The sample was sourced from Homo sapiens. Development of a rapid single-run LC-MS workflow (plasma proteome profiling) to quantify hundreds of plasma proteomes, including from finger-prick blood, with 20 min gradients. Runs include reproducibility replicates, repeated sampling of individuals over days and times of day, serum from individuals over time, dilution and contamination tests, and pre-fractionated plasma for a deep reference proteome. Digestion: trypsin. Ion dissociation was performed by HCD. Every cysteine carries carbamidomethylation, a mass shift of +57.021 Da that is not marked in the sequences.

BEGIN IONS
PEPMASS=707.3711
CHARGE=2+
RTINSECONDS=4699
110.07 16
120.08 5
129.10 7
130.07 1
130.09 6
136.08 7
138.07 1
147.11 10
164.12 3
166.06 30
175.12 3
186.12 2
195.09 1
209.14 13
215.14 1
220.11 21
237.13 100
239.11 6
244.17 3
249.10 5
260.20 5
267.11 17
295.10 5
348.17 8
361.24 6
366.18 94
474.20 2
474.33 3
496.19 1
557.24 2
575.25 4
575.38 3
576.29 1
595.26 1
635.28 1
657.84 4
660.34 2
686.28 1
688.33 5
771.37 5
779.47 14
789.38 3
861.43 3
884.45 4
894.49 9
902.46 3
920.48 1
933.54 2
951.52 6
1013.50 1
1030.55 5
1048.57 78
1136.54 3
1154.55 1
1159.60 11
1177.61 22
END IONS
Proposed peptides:
- VHEPGN(deam)GFTLTIK 0.99
Theoretical neutral mass: 1412.7300 Da | Precursor mass error: -1.6 ppm | Backbone bonds with an ion: 11 of 12 | Protein: Corticotropin-releasing factor-binding protein (CRHBP, P24387) | Stretches of unproven order: G7-F8
Assignments:
237.13  b2
366.18  b3
1048.57  y10
1177.61  y11
267.11  HE internal
110.07  imm(H)
779.47  y7
209.14  a2
1159.60  y11-H2O
147.11  y1
894.49  y8
348.17  b3-H2O
129.10  y1-H2O
361.24  y3
130.09  y1-NH3
951.52  y9
239.11  HE-CO internal
249.10  HE-H2O internal
1030.55  y10-H2O
120.08  imm(F)
260.20  y2
657.84  y12²⁺
575.25  PGN(deam)GFT internal
575.38  y5
474.33  y4
1136.54  b11-H2O
474.20  PGN(deam)GF internal
215.14  TL internal
1154.55  b11
635.28  b6